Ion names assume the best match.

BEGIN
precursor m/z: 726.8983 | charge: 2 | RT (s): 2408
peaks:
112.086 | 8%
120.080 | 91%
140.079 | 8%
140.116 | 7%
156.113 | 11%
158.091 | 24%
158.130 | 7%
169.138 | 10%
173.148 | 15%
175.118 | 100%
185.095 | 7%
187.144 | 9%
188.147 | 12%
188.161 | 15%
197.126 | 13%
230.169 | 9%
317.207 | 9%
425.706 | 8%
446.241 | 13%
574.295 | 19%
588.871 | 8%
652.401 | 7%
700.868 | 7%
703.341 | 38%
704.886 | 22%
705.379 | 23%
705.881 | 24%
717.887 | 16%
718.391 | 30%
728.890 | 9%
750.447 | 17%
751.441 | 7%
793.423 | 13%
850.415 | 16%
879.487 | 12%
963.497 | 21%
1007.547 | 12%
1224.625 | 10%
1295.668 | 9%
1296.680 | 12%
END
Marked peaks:
- 175.118: y1
- 120.080: immonium F
- 703.341: b4
- 718.391: precursor-NH3++
- 158.091: y1-NH3
- 963.497: b6
- 574.295: b3
- 750.447: y6
- 717.887: precursor-H2O++
- 850.415: b5
- 446.241: b2
- 1007.547: y8
- 879.487: y7
- 230.169: intact tag
- 317.207: b1
- 112.086: immonium R-NH3
Possible sequences: {"[+229.1629]-SEQEFLTTLR": "confident, 99%"}
PTMs: a TMT 6/10/11-plex tag on the N-terminus | Formula: C61[13C]4H106N15[15N]O21 | Monoisotopic mass: 1451.7823 Da | Precursor mass error: -0.2 ppm | Bond coverage: 7 of 9 | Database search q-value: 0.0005 | Precursor neutral mass: 1451.782 Da | Stretches of unproven order: T7-L9

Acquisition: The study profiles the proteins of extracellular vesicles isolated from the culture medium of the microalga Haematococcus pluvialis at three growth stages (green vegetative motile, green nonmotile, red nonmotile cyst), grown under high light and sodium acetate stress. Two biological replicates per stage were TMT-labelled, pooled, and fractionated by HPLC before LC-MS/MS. Proteins were cut into peptides with trypsin.